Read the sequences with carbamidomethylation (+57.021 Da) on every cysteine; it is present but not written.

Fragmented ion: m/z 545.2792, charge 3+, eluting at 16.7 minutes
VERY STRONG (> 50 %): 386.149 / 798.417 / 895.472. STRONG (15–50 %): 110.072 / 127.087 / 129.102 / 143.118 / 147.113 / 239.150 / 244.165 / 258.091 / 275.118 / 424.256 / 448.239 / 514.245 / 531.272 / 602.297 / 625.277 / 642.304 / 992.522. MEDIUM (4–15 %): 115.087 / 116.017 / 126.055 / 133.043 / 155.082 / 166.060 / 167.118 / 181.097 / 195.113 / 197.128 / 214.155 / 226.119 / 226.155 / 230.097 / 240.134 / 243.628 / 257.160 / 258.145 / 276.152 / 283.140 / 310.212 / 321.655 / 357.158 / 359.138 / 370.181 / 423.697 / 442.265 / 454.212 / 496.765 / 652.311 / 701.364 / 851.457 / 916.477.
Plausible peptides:
* KQPCQPPPVCPTPK | near certain
Mods: only the fixed ones
Molecular formula: C71H116N20O20S2
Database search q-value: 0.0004
Termini: one end was not made by the enzyme
Matched peaks:
y1	147.11
y2	244.17
y4	442.27
y5	602.30
y6	701.36
y7	798.42
y8	895.47
y8++	448.24
y9	992.52
y9++	496.77
b2	257.16
b4	514.25
b5	642.30
b5++	321.66
b6++	370.18
y1-H2O	129.10
y2-H2O	226.16
y4-H2O	424.26
b2-H2O	239.15
b2-NH3	240.13
b5-NH3	625.28
internal-PP-CO	167.12
internal-PP	195.11
internal-PV	197.13
internal-QP	226.12
internal-PC-CO	230.10
internal-PC	258.09
internal-PVC	357.16
internal-CPT	359.14
internal-QPC	386.15
internal-PPVC	454.21
internal-PPVCPT	652.31
C(cam) immonium	133.04

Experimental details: The material is from Homo sapiens. Experimental condition: material: sputum. Digest: trypsin. The data come from Q Exactive HF.